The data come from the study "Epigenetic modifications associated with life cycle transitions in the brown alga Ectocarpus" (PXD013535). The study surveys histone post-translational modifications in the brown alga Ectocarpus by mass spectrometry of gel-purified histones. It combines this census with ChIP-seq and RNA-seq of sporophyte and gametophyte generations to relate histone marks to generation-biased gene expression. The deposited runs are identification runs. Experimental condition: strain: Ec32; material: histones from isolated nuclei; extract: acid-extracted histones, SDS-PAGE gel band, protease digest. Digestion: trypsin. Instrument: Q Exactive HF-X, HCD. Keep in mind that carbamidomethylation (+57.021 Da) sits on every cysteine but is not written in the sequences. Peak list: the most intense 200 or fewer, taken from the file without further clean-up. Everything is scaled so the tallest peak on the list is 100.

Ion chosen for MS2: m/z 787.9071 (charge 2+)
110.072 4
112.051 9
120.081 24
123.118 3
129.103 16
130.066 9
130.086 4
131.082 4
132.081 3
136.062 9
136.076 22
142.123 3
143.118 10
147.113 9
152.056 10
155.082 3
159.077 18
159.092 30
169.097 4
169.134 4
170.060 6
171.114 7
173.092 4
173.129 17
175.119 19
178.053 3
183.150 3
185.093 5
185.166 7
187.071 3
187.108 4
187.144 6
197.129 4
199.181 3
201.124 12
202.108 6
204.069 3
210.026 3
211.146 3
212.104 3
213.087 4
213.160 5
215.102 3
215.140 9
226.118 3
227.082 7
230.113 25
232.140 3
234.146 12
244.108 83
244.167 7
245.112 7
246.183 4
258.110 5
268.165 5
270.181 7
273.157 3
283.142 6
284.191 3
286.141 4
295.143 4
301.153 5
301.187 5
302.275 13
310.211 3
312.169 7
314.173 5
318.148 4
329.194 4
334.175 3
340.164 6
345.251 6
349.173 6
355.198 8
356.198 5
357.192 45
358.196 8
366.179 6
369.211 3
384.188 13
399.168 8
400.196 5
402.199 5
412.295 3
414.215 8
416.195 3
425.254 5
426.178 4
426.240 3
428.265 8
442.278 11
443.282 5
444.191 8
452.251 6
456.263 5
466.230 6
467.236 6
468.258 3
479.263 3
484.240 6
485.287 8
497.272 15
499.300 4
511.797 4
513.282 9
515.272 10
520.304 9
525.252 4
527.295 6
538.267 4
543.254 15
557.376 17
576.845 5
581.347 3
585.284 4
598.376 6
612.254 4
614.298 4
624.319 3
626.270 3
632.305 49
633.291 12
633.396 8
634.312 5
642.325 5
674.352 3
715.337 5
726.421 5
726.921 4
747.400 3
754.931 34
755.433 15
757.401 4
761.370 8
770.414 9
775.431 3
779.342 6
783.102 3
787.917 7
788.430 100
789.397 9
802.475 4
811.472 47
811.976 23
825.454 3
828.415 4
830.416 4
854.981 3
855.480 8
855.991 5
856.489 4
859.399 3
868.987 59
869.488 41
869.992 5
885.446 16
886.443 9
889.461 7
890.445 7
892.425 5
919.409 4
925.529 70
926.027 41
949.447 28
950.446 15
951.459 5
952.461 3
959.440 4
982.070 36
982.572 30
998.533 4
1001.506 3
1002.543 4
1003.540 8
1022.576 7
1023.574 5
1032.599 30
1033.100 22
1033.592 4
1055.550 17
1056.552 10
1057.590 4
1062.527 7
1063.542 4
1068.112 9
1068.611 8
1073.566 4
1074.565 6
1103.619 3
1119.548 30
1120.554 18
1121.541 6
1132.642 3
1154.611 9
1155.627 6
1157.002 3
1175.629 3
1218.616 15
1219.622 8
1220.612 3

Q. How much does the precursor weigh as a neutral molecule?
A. Computed: 1573.800 Da. Method: (m/z − 1.00728) × 2.

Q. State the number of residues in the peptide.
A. Residue count: 14.

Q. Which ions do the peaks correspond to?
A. 147.113 y1; 234.146 y2; 349.173 y3; 632.305 y5; 779.342 y6; 892.425 y7; 949.447 y8; 1062.527 y9; 1119.548 y10; 1218.616 y11; 244.108 b2; 357.192 b3; 456.263 b4; 513.282 b5; 129.103 y1-H2O; 130.086 y1-NH3; 614.298 y5-H2O; 885.446 y8-CH4SO; 998.533 y9-CH4SO; 1055.550 y10-CH4SO; 329.194 a3; 428.265 a4; 485.287 a5; 270.181 internal GIV; 318.148 internal GLM[Oxidation]; 399.168 internal PWD; 159.092 imm W; 245.112 b2 isotope; 358.196 b3 isotope; 886.443 y8-CH4SO isotope; 950.446 y8 isotope; 1056.552 y10-CH4SO isotope; 1120.554 y10 isotope; 1219.622 y11 isotope

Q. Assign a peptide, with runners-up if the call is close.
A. WGIVGIGLM[Oxidation]PWDSK
Estimated probability: 99%

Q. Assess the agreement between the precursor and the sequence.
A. m/z calculated: 787.9054. Resulting error: +2.1 ppm.

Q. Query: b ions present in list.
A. b2, b3, b4 and b5.

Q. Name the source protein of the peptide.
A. mannitol 2-dehydrogenase (Esi_0135_0010, D7FJL9), residues 222 to 235.